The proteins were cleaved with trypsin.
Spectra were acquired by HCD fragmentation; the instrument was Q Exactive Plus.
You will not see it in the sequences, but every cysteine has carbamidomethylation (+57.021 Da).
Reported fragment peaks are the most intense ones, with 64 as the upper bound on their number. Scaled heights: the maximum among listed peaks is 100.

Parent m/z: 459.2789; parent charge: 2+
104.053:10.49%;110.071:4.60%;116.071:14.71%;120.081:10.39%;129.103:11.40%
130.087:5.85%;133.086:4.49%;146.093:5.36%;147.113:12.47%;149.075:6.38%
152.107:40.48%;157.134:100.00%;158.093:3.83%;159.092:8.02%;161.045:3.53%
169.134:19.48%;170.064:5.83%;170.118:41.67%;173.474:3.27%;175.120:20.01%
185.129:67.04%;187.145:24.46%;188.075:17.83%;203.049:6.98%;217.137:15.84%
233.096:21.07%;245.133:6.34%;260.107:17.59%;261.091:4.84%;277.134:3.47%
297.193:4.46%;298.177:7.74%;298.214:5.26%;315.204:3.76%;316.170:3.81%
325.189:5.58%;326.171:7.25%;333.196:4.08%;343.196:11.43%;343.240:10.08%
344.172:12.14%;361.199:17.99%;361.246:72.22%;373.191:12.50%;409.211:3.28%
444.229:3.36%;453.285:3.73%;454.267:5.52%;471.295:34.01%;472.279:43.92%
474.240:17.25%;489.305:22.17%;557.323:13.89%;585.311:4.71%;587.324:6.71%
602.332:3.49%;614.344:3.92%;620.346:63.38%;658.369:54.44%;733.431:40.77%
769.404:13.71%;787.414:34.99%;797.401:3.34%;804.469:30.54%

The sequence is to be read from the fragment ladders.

The 2+ precursor at m/z 459.2789 corresponds to a neutral mass of 916.543 Da.

y series read C-terminus first; origin at water plus a proton (19.018):
y1 147.113: +128.095 = K
y(n) 361.246: +214.133 = possibly L/I + T
y(n) 489.305: +128.059 = Q
y(n) 620.346: +131.041 = M
y(n) 733.431: +113.085 = L/I
y(n) 804.469: +71.038 = A
Delta (MH+ - last y): 113.08 = L/I

b-ion ladder, read starting at the N-terminus, from a single proton (1.007):
b2 185.129: +184.122 = possibly A + L/I
b3 298.214: +113.085 = L/I

These singly charged ions give only part of the sequence: LALMQ<214.133>K. L = Leu or Ile.

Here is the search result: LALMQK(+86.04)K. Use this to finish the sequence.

The gap of 214.133 is K(+86.04), calculated 214.132.
Whole peptide: calculated 916.542 Da, measured 916.543.

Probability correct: 0.90
Assignments: 157.134 (a_2), 361.246 (y_2), 185.129 (b_2), 620.346 (y_4), 472.279 (y_3-NH3), 733.431 (y_5), 471.295 (y_3-H2O), 804.469 (y_6), 489.305 (y_3), 260.107 (int MQ), 474.240 (int MQK(+86.04)), 217.137 (int LM-CO), 373.191 (int LMQ), 147.113 (y_1), 129.103 (y_1-H2O), 104.053 (imm M), 587.324 (int LMQK(+86.04)), 245.133 (int LM), 130.087 (y_1-NH3), 298.214 (b_3), 316.170 (int ALM), 602.332 (y_4-H2O), 444.229 (int ALMQ)